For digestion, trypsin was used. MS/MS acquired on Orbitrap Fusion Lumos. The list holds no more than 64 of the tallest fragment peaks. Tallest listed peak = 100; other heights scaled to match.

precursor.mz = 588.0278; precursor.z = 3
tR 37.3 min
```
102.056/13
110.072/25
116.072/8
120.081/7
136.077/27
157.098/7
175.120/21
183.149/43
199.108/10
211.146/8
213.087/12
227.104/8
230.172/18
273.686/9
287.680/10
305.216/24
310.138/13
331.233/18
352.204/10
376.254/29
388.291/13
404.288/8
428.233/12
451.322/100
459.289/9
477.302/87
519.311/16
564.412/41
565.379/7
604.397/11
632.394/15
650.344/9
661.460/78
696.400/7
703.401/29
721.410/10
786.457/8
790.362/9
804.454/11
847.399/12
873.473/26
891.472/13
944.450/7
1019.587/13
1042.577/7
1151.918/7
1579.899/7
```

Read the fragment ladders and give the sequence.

The neutral mass of the precursor (m/z 588.0278, 3+) is 1761.062 Da.

y fragments, read from the C-terminus, starting with one water and one proton (19.018):
y1 451.322: +432.304 = K(+304.21)
y2 564.412: +113.090 = L/I
y3 661.460: +97.048 = P
Interval from the last y ion to the full peptide (MH+): 1100.61 = a stretch of undetermined residues

Start at 1.007 (a proton) and follow the b series from the N-terminus:
b1 376.254: +375.247 = A with the terminal +304.21
b2 477.302: +101.048 = T
b4 703.401: +226.099 = a gap (could be E + P, in either order)
b5 804.454: +101.053 = T
b6 891.472: +87.018 = S

Joining the ladders at b 891.472 and y 661.460: 210.14 = a gap (could be L/I + P, in either order)

So far the sequence reads [TMTpro]-AT[226.099]TS[210.14]PLK[TMTpro], with masses in place of the unread parts. L = Leu or Ile.

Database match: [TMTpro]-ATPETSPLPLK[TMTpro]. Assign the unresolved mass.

226.099 = PE (calculated 226.095)
210.14 = PL (calculated 210.137)
Calculated mass 1761.053 Da; observed 1761.062 Da.

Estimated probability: 0.99
Explained peaks: 102.056 -> E immonium, 183.149 -> int. PL-CO, 199.108 -> int. TP, 211.146 -> int. PL, 227.104 -> int. PE, 305.216 -> whole tag, 331.233 -> y3^2+, 376.254 -> b1, 451.322 -> y1, 459.289 -> b2-H2O, 477.302 -> b2, 564.412 -> y2, 661.460 -> y3, 703.401 -> b4, 804.454 -> b5, 873.473 -> b6-H2O, 891.472 -> b6